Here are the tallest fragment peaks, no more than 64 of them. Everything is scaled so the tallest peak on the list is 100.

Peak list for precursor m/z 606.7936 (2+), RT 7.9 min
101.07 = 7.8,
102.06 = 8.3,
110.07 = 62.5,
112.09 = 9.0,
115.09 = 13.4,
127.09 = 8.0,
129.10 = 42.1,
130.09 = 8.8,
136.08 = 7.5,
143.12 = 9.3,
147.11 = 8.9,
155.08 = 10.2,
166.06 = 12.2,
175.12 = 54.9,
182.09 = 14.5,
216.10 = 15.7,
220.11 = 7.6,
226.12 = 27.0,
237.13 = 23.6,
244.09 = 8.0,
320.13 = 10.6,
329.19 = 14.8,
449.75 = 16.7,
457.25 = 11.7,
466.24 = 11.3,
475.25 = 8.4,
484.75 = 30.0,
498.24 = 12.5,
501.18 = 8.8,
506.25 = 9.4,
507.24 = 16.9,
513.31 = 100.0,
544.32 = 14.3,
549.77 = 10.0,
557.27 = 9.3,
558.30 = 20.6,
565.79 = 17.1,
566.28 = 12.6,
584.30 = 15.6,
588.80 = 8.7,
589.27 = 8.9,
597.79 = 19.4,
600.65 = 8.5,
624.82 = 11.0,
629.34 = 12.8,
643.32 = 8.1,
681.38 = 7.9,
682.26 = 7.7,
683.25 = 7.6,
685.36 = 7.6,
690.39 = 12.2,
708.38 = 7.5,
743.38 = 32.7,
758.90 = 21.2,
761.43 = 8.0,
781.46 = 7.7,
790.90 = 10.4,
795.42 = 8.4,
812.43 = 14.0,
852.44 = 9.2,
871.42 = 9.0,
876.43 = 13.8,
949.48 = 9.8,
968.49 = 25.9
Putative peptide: QAHTM[+15.9949]DPQLR (very likely)
Mods: oxidation on M5 | Molecular formula: C49H81N17O17S | Theoretical neutral mass: 1211.5717 Da | Precursor mass error: +0.8 ppm | Intensity explained: 38% | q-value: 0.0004 | From protein: Fatty acid synthase (FASN, P49327) | Protein positions: 71-80 | Residues the ladder does not order: Q1-A2, T4-D6, P7-L9
Ions assigned:
y4	513.31
immonium H	110.07
y1	175.12
precursor-H2O^2+	597.79
y8^2+	507.24
b2-H2O	182.09
y7-CH4SO	812.43
y7	876.43
y8-H2O^2+	498.24
b3-NH3	320.13
y8-CH4SO	949.48
immonium R-NH3	112.09
internal-HTM[+15.9949]D	501.18
y8-CH4SO^2+	475.25
a1	101.07
b6-H2O	682.26
b6-NH3	683.25
Likely also present: NEPQNATGAPGR, charge 2, m/z 606.29; its peaks: b2 244.09, y3 329.19, y5 457.25, y6 558.30, y7 629.34, y8 743.38, y10 968.49

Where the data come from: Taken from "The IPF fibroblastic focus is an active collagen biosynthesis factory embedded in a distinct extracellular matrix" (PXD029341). Biological source: Homo sapiens. Conditions of this sample: material: lung tissue, laser capture microdissected; clinical group: non-fibrotic control. Digest: trypsin. The peptide ions were fragmented by HCD; the mass spectrometer was Q Exactive HF.